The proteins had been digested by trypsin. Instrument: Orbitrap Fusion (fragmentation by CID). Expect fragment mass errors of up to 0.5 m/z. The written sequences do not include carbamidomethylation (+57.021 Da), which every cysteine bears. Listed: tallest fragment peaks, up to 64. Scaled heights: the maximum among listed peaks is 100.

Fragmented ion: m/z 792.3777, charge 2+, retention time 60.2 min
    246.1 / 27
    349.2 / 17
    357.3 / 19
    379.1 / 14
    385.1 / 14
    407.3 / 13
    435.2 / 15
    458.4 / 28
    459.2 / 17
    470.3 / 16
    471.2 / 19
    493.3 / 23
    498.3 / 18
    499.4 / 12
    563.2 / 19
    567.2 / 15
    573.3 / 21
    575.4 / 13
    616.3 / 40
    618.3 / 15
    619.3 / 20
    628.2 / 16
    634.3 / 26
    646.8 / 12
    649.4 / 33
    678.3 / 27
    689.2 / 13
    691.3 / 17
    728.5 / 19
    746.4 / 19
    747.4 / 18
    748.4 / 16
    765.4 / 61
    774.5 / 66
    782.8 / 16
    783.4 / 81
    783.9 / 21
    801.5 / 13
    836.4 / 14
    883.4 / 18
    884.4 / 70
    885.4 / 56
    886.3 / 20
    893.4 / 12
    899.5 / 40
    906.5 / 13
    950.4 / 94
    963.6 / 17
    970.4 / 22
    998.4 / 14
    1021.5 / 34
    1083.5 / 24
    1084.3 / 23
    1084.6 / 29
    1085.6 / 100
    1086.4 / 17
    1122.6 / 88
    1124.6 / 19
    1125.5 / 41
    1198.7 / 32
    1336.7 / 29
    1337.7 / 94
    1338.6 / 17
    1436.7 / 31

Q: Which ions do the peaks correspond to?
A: b4 (349.2), y3 (379.1), y4 (493.3), b6 (563.2), b7-H2O (616.3), y13^2 (618.3), b7 (634.3), y14^2 (646.8), y7 (678.3), b8 (691.3), y15^2 (728.5), y8 (765.4), precursor-H2O^2 (783.4), y9 (893.4), b10 (906.5), y10 (950.4), b11 (963.6), y11 (1021.5), y12 (1122.6)

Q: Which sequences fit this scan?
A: GAYGITAGQSGGANGFR, probability 99%